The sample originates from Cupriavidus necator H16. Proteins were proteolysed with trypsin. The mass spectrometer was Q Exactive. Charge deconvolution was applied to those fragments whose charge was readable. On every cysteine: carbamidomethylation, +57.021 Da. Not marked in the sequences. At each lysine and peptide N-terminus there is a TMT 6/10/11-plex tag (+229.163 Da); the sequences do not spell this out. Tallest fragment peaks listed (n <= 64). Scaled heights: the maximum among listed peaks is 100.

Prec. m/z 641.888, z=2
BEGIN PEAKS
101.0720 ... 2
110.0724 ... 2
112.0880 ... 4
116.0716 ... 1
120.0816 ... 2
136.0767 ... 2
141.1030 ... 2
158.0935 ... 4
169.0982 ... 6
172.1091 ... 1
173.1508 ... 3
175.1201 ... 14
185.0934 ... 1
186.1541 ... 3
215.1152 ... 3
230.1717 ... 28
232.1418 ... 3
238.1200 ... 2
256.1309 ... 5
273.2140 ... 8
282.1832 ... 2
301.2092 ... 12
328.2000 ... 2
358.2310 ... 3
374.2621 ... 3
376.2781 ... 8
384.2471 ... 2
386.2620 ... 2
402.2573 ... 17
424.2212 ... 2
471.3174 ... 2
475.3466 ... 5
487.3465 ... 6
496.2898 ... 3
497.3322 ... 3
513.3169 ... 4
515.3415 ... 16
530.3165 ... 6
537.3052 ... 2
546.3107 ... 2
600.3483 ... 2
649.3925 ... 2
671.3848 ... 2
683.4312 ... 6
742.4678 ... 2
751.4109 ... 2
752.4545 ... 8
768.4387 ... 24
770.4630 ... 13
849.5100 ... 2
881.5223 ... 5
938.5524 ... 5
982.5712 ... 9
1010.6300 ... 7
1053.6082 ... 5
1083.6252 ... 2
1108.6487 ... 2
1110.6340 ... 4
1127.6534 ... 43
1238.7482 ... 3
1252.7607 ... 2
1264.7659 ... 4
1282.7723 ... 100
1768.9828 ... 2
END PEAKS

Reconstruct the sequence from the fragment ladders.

Precursor (2+) at m/z 641.888: neutral mass 1281.761 Da.

y series, C-terminal end first, starting from the mass of water plus a proton (19.018):
y1 175.1201: +156.1023 = R
y2 232.1418: +57.0217 = G
y 513.3169: +281.1751 = a gap of unknown composition
y 600.3483: +87.0314 = S
y 671.3848: +71.0365 = A
y 768.4387: +97.0539 = P
y 881.5223: +113.0836 = L/I
y 982.5712: +101.0489 = T
Going from the last y ion to the whole peptide (MH+): 300.20 = A with the terminal +229.16

Starting from a proton (1.007), the b series reads from the N-terminus:
b1 301.2092: +300.2019 = A with the terminal +229.16
b2 402.2573: +101.0481 = T
b3 515.3415: +113.0842 = L/I
b5 683.4312: +168.0897 = perhaps A + P (order unknown)
b6 770.4630: +87.0318 = S
b8 938.5524: +168.0894 = perhaps A + P (order unknown)
b10 1108.6487: +170.0963 = perhaps A + V, or G + L/I (order unknown)
Mass difference, last b ion to MH+ minus H2O: 156.11 = R

b 938.5524 plus y 232.1418 differs from the neutral mass plus two protons by 113.08 = L/I

So far the sequence reads ATLPAS<gap 168.0894>LGR, with masses in place of the unread parts. I and L are not distinguished.

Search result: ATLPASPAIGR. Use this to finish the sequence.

- PA: calculated 168.090, observed 168.0894
Whole peptide: calculated 1281.761 Da, measured 1281.761.

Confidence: 0.99
Fragment matches: 175.1201 [y1], 232.1418 [y2], 513.3169 [y5], 600.3483 [y6], 671.3848 [y7], 768.4387 [y8], 881.5223 [y9], 982.5712 [y10], 301.2092 [b1], 402.2573 [b2], 515.3415 [b3], 683.4312 [b5], 770.4630 [b6], 938.5524 [b8], 1108.6487 [b10], 158.0935 [y1-NH3], 215.1152 [y2-NH3], 328.2000 [y3-NH3], 496.2898 [y5-NH3], 751.4109 [y8-NH3], 384.2471 [b2-H2O], 497.3322 [b3-H2O], 752.4545 [b6-H2O], 849.5100 [b7-H2O], 273.2140 [a1], 374.2621 [a2], 487.3465 [a3], 742.4678 [a6], 1282.7723 [p], 238.1200 [internal PAS-H2O], 256.1309 [internal PAS], 282.1832 [internal LPA], 424.2212 [internal PASPA], 537.3052 [internal PASPAI], 112.0880 [Imm-R-NH3], 230.1717 [tag ion]